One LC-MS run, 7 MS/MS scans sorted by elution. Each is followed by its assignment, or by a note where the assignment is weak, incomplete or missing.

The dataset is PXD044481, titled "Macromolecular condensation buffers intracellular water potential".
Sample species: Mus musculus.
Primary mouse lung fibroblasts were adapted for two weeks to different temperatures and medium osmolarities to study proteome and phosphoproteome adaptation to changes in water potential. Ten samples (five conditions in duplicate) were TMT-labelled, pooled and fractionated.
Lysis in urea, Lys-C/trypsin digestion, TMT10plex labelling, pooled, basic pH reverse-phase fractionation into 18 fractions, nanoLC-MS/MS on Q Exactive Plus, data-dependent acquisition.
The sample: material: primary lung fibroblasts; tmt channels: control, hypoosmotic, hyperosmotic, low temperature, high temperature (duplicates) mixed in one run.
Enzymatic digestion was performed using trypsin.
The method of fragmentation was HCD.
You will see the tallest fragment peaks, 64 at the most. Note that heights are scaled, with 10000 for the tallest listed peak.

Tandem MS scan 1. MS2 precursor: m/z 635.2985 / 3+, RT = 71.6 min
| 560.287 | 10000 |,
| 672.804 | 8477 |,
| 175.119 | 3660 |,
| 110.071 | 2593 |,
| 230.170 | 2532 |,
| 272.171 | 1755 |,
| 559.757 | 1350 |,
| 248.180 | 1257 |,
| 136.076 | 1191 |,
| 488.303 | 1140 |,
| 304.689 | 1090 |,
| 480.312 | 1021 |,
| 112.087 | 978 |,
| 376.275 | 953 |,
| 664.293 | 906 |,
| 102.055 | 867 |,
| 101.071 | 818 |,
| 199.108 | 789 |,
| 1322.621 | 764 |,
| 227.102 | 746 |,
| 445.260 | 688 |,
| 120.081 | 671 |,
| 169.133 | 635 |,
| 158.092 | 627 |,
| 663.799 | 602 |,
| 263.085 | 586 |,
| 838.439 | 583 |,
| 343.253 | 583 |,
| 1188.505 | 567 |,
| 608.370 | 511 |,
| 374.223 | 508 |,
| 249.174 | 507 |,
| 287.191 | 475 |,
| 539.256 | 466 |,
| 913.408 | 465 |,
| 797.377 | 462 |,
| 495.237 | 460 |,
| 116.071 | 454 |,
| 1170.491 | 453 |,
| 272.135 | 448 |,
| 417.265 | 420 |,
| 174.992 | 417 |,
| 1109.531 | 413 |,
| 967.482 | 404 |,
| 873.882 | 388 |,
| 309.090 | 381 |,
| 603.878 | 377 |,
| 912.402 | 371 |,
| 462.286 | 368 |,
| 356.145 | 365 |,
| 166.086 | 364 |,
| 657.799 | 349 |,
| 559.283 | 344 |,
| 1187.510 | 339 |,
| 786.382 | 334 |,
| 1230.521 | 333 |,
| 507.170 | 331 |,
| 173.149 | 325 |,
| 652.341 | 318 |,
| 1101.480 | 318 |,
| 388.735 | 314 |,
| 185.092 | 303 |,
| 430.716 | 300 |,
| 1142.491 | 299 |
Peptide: [+229.1629]-GSADPEEESVLYSNR, carrying a sodium ion in place of a proton (+21.982 Da) at an undetermined site (90%)
Fragment ions: 560.29 b_4, 672.80 y_11^2+, 175.12 y_1, 230.17 intact tag, 559.76 y_9^2+, 136.08 Imm-Y, 112.09 Imm-R-NH3, 664.29 y_11-NH3^2+, 102.06 Imm-E, 199.11 int PE-CO, 227.10 int PE, 445.26 b_3, 158.09 y_1-NH3, 663.80 y_11-H2O^2+, 838.44 y_7, 374.22 b_2, 287.19 b_1, 539.26 y_4, 495.24 y_8^2+, 272.14 y_2-NH3, 417.27 a_3, 356.15 int PEE, 786.38 b_6, 1230.52 y_10-NH3, 507.17 int PEEE[+21.9819], 652.34 y_5, 1101.48 y_9-NH3

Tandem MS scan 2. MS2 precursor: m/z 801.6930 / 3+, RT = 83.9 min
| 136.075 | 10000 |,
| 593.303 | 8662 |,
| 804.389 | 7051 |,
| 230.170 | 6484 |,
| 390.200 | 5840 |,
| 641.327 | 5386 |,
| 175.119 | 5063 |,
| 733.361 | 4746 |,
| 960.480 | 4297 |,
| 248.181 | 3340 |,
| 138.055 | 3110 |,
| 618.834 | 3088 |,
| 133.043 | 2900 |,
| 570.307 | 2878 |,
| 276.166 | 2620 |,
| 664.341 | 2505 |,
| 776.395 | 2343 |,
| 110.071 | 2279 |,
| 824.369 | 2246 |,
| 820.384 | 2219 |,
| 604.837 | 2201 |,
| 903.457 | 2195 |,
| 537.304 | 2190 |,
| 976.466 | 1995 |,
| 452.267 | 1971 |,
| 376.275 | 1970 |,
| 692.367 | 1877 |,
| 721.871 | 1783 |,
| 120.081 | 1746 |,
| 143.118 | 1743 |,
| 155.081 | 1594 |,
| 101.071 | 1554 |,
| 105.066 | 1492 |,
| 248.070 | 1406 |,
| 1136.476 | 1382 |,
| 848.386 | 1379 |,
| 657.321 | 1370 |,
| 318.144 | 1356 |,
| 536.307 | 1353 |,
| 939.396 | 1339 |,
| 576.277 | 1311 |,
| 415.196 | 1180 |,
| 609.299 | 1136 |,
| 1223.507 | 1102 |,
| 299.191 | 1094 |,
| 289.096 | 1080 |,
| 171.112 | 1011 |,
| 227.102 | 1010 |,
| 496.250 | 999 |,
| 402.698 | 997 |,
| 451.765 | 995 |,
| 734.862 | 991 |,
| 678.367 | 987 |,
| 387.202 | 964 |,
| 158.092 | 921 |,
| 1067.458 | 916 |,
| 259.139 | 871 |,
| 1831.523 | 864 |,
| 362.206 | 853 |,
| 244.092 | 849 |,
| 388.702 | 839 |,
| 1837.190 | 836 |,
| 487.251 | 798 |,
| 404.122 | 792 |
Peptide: no confident match

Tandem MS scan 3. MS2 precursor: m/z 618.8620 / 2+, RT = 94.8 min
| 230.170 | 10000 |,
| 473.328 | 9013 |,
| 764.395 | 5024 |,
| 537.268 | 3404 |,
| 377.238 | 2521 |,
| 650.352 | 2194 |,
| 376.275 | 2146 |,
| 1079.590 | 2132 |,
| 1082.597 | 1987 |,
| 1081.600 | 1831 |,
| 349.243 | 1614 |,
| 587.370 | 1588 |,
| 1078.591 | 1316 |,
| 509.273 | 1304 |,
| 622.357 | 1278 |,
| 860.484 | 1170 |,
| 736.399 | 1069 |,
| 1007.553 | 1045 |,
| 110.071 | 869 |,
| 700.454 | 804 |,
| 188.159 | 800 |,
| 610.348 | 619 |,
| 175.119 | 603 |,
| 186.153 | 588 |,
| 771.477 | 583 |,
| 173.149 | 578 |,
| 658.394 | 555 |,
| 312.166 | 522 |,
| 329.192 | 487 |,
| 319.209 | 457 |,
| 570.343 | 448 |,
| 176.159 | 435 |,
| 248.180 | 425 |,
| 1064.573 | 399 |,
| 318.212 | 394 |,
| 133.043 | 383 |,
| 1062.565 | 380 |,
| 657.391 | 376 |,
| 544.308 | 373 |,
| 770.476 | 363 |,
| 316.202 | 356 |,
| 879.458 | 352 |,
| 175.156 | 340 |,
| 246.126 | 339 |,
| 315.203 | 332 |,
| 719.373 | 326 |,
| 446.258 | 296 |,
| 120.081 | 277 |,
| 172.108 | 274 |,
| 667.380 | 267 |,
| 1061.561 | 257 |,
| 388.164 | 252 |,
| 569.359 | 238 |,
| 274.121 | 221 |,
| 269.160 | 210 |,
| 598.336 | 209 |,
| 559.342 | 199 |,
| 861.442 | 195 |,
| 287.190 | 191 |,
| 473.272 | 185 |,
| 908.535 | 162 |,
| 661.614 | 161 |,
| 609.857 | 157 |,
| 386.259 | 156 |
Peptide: [+229.1629]-GWALLHPGR as its M+1 isotope (80%)
Fragment ions: 230.17 intact tag, 110.07 Imm-H, 175.12 y_1, 771.48 b_5 isotope, 658.39 b_4 isotope, 312.17 y_3-NH3, 329.19 y_3, 657.39 b_4, 544.31 b_3, 770.48 b_5, 287.19 b_1, 473.27 b_2

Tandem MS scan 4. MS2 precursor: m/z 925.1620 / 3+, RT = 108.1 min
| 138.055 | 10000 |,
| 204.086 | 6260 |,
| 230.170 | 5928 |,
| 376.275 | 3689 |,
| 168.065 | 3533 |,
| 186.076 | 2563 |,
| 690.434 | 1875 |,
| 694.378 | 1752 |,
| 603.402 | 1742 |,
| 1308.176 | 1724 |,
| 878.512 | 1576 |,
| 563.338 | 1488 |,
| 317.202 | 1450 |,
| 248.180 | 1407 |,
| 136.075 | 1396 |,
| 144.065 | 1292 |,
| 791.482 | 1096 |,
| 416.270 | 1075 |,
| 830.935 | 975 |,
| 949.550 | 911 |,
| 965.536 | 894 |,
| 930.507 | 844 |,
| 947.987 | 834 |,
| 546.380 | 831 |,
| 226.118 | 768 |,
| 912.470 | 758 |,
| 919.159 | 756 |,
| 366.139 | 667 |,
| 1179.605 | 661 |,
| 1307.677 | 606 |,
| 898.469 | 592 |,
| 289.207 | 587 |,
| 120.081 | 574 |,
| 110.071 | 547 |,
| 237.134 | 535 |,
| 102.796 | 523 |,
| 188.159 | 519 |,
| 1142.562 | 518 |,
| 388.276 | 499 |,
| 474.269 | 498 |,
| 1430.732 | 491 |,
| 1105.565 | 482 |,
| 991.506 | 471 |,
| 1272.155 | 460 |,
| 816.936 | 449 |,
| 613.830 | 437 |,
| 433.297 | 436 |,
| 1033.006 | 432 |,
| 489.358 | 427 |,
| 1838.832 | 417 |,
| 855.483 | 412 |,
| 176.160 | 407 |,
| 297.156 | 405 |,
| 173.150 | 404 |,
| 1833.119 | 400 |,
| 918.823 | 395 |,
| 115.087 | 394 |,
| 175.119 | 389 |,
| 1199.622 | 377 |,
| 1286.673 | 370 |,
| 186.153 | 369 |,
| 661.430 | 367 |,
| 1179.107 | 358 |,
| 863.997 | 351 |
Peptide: [+229.1629]-SVFMPRPQAVGSSSYASTSGGLK[+229.1629] as its M+1 isotope (99%)
Cleavages seen: 16 of 22 | Order not fixed by the main ion series: P5-R6, P7-V10, G11-S12
Fragment ions: 230.17 intact tag, 376.28 y_1, 690.43 y_5, 694.38 b_4, 603.40 y_4, 878.51 y_7, 563.34 b_3, 317.20 b_1, 136.08 Imm-Y, 791.48 y_6, 416.27 b_2, 830.94 b_14^2+, 949.55 y_8, 930.51 b_6-NH3, 947.99 b_16^2+, 546.38 y_3, 912.47 b_15^2+, 919.16 precursor-NH3^3+, 1179.61 y_21^2+ isotope, 289.21 a_1, 120.08 Imm-F, 1142.56 b_21^2+, 388.28 a_2, 474.27 b_6^2+, 1430.73 y_13, 1105.57 y_20^2+, 991.51 b_17^2+, 613.83 b_9-NH3^2+, 489.36 y_2, 297.16 int PQA, 918.82 precursor-H2O^3+, 1286.67 y_11, 1179.11 y_21^2+

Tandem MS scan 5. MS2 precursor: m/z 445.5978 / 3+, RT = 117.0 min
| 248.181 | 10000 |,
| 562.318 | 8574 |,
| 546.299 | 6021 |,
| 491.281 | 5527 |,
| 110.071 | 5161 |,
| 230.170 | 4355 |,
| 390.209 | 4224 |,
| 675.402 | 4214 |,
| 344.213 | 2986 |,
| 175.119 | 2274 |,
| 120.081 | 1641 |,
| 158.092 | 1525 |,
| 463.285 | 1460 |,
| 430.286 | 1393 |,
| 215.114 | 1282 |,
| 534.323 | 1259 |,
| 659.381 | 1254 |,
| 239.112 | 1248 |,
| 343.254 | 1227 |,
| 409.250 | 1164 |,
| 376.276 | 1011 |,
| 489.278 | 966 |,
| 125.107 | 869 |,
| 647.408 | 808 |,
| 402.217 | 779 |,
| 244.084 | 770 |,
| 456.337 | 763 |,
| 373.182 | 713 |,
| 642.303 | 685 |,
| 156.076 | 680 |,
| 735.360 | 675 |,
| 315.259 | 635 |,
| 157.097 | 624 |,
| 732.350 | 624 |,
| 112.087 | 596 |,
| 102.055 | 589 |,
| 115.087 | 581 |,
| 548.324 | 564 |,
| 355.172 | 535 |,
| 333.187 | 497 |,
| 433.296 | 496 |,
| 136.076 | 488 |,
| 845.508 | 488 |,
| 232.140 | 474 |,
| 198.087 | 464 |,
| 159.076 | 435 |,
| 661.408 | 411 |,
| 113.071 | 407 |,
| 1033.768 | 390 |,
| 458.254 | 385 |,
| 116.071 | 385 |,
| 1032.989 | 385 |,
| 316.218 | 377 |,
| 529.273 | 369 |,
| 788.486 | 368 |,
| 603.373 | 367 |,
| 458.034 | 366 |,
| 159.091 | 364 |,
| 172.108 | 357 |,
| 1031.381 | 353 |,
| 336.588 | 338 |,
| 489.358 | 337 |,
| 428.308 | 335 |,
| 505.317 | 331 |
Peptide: [+229.1629]-NFALLGVGTGR as its M+1 isotope (99%)
Cleavages seen: 10 of 10 | Order not fixed by the main ion series: none
Fragment ions: 562.32 b_3, 546.30 y_6, 491.28 b_2, 230.17 intact tag, 390.21 y_4, 675.40 b_4, 344.21 b_1, 175.12 y_1, 120.08 Imm-F, 158.09 y_1-NH3, 463.29 a_2, 215.11 y_2-NH3, 534.32 a_3, 659.38 y_7, 489.28 y_5, 647.41 a_4, 373.18 y_4-NH3, 157.10 int GV, 112.09 Imm-R-NH3, 333.19 y_3, 845.51 b_6, 232.14 y_2, 159.08 int GT, 316.22 a_1, 529.27 y_6-NH3, 788.49 b_5

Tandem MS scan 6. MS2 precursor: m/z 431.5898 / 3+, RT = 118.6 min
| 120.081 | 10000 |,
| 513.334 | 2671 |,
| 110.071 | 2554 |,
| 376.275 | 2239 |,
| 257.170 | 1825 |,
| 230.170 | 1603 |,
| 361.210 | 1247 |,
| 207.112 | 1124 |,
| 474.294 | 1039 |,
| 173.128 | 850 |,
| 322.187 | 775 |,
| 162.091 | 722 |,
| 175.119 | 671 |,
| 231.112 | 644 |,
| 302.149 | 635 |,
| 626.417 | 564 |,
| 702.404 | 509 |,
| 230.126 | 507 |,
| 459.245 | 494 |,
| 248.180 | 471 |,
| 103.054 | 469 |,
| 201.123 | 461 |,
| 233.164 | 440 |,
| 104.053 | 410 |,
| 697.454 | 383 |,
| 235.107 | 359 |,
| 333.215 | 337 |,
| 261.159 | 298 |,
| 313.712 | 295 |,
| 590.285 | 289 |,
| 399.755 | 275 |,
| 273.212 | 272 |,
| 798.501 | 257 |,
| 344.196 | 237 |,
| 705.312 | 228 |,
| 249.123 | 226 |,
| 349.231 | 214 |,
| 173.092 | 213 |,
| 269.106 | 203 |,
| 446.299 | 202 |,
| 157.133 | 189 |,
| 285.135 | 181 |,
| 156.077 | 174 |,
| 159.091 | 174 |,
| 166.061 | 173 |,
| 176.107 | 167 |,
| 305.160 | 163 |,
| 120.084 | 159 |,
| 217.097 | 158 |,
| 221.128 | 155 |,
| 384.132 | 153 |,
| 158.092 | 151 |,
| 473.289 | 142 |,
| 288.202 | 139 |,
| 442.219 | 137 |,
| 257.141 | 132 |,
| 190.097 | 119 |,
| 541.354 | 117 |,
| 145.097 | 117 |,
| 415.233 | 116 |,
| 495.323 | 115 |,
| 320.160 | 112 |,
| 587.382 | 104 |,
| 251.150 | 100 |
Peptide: FSLFTAIHK[+229.1629] (99%)
Cleavages seen: 7 of 8 | Order not fixed by the main ion series: F1-S2
Fragment ions: 120.08 Imm-F, 513.33 y_2, 110.07 Imm-H, 376.28 y_1, 257.17 y_2^2+, 230.17 intact tag, 207.11 a_2, 173.13 int SL-CO, 322.19 int AIH, 231.11 int FT-H2O, 302.15 int FTA-H2O, 626.42 y_3, 459.25 b_8^2+, 201.12 int SL, 233.16 int LF-CO, 697.45 y_4, 235.11 b_2, 261.16 int LF, 313.71 y_3^2+, 399.76 y_5^2+, 798.50 y_5, 249.12 int FT, 349.23 y_4^2+, 173.09 int TA, 217.10 b_2-H2O, 221.13 int FT-CO, 473.29 y_6^2+, 145.10 int TA-CO, 495.32 y_2-H2O, 320.16 int FTA, 251.15 int IH

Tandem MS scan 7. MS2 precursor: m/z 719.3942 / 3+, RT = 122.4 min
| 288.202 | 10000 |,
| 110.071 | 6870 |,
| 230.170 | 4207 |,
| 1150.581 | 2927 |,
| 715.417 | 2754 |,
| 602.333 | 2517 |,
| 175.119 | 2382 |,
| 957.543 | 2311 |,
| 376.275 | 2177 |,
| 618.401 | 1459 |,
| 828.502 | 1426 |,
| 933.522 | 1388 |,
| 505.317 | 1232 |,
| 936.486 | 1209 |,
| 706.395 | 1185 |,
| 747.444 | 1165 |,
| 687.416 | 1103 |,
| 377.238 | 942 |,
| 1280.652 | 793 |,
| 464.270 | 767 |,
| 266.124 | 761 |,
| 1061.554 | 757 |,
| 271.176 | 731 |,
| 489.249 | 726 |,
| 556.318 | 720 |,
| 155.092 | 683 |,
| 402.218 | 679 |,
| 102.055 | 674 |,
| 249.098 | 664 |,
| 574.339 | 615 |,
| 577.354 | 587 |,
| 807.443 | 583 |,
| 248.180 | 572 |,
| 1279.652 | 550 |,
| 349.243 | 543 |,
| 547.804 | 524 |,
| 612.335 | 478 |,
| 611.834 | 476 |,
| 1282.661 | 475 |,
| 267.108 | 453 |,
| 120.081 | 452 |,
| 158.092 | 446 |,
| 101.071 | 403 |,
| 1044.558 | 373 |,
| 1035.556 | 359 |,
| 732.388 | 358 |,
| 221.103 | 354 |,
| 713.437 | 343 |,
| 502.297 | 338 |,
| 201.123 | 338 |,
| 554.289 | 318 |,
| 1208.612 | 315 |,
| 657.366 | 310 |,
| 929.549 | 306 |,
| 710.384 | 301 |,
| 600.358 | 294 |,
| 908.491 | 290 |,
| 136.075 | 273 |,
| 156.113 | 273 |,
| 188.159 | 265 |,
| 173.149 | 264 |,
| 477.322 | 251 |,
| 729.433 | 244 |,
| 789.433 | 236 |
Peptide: [+229.1629]-GDSLILEHQWELEK[+229.1629] as its M+1 isotope (80%) / [+229.1629]-GDSLILEHQ[+0.9840]WELEK[+229.1629] (5%)
Fragment ions under the best match: 110.07 Imm-H, 230.17 intact tag, 715.42 b_5, 602.33 b_4, 957.54 b_7, 376.28 y_1, 618.40 y_3, 828.50 b_6, 933.52 y_5, 505.32 y_2, 747.44 y_4, 489.25 b_3, 556.32 y_11^3+, 402.22 b_2, 102.06 Imm-E, 574.34 a_4, 547.80 b_8^2+, 612.34 b_9^2+ isotope, 611.83 b_9^2+, 101.07 Imm-Q, 1044.56 y_6-NH3, 929.55 a_7, 729.43 y_4-H2O